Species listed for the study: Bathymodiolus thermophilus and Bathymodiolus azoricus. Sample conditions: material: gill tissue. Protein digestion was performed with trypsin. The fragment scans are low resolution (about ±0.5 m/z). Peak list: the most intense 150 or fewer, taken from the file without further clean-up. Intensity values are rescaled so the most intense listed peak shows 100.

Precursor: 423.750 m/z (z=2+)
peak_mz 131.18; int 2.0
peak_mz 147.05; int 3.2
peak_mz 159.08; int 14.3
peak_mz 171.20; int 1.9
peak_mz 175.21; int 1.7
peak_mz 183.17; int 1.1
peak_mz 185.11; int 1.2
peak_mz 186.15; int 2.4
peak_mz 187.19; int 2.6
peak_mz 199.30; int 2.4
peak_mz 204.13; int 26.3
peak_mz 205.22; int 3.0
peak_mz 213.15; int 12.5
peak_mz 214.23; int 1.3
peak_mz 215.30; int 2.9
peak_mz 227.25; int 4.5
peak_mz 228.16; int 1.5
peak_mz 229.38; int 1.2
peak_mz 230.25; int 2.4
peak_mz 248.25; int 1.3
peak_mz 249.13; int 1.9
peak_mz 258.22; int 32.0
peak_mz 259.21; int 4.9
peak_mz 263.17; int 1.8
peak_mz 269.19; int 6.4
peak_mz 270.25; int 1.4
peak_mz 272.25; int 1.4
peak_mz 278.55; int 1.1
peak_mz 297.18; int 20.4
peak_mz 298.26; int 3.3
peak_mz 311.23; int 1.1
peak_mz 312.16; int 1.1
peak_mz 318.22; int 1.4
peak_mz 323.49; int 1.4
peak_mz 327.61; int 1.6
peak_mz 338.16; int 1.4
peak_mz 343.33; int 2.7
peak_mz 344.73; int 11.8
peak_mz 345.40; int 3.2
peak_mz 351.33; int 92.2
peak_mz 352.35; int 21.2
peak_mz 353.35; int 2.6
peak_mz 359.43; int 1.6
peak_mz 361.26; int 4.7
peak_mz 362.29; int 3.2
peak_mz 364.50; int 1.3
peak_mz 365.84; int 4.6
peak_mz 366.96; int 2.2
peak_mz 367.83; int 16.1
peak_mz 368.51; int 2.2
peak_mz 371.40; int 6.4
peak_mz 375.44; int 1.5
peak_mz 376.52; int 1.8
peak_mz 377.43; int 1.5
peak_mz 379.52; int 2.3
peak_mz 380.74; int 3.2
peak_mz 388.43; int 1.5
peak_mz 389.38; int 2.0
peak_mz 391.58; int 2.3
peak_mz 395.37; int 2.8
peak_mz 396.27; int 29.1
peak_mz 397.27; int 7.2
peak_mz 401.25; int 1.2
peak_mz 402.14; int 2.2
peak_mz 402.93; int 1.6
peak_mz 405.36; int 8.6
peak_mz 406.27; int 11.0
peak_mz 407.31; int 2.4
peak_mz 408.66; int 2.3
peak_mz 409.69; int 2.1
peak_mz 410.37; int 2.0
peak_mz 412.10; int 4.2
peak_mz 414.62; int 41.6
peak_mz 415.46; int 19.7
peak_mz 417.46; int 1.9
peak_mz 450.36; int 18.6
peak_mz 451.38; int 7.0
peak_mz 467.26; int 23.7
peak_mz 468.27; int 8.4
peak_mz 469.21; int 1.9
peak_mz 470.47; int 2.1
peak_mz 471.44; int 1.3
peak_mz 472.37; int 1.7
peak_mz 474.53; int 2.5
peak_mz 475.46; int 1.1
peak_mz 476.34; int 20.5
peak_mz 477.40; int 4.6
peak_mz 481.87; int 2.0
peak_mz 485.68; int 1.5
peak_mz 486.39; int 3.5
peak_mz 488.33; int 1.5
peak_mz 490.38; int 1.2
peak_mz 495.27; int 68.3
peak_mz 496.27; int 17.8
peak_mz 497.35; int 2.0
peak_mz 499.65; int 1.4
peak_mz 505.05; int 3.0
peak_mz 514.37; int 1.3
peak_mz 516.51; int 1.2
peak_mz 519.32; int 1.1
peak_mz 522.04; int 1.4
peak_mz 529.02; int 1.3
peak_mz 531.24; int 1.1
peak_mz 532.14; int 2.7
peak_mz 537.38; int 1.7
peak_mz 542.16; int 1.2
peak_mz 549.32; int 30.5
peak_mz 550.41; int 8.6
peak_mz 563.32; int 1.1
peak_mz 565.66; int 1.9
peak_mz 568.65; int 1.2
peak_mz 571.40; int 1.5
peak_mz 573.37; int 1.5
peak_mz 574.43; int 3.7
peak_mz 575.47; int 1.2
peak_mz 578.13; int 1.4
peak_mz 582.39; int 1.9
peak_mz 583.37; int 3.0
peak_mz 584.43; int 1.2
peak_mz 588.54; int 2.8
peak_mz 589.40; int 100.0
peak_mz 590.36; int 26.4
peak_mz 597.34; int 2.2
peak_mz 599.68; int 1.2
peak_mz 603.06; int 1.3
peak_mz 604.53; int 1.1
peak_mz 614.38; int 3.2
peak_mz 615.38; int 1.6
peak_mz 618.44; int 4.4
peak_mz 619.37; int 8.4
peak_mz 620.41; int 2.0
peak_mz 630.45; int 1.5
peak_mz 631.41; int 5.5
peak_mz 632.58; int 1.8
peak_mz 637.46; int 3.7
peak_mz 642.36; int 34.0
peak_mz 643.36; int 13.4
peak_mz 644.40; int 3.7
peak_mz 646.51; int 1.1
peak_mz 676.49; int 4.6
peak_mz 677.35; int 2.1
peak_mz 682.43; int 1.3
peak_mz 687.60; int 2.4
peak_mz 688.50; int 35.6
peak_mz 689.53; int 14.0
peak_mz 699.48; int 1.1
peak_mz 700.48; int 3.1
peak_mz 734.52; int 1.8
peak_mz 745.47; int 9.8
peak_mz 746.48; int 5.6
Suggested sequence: TGVIDITK, high
PTMs: none; Chemical formula: C37H67N9O13; Bond coverage: 6 of 7; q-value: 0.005; Neutral mass: 845.485 Da
Matched peaks: a2 = 131.18, b2 = 159.08, b3 = 258.22, y6++ = 344.73, y3 = 361.26, p-H2O++ = 414.62, y4 = 476.34, y4 isotope = 477.40, b5 = 486.39, y5 = 589.40, y5 isotope = 590.36, y6 = 688.50, y6 isotope = 689.53, b7 = 700.48, y7 = 745.47, y7 isotope = 746.48